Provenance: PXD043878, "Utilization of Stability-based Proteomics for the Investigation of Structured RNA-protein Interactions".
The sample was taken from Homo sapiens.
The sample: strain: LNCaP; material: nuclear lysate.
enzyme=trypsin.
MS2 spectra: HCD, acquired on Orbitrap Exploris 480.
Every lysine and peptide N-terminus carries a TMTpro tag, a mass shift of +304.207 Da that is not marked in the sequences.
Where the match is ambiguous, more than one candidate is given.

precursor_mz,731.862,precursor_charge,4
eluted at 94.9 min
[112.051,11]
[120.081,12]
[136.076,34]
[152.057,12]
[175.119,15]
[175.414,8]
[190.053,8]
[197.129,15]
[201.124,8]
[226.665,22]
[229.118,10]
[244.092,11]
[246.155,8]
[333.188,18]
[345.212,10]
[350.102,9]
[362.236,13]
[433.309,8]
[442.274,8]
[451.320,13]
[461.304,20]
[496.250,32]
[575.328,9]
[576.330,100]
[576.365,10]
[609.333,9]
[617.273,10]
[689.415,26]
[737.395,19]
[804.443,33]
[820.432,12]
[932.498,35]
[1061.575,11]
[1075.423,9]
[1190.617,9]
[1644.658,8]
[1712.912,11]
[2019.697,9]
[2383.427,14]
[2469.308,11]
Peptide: GVDLDQLLDM(+15.99)SYEQLM(+15.99)QLYSAR
Confidence in the match: 0.99
Theoretical neutral mass: 2923.4268 Da; Share of listed intensity explained: 68%; Cleavages seen: 12 of 21; From protein: Small ribosomal subunit protein uS19 (RPS15, P62841); Position in protein: 19-40; Taxon: Homo sapiens; Measured neutral mass: 2923.419 Da
Fragment annotation: immonium Y at 136.076 | y1 at 175.119 | internal-DL-CO at 201.124 | internal-DL at 229.118 | internal-DQ at 244.092 | y2 at 246.155 | y3 at 333.188 | internal-DM(+15.99)S at 350.102 | b1 at 362.236 | a2 at 433.309 | b2 at 461.304 | y4 at 496.250 | b3 at 576.330 | y5 at 609.333 | b4 at 689.415 | y6 at 737.395 | b5 at 804.443 | y7-CH4SO at 820.432 | b6 at 932.498 | y9-CH4SO at 1061.575 | y10-CH4SO at 1190.617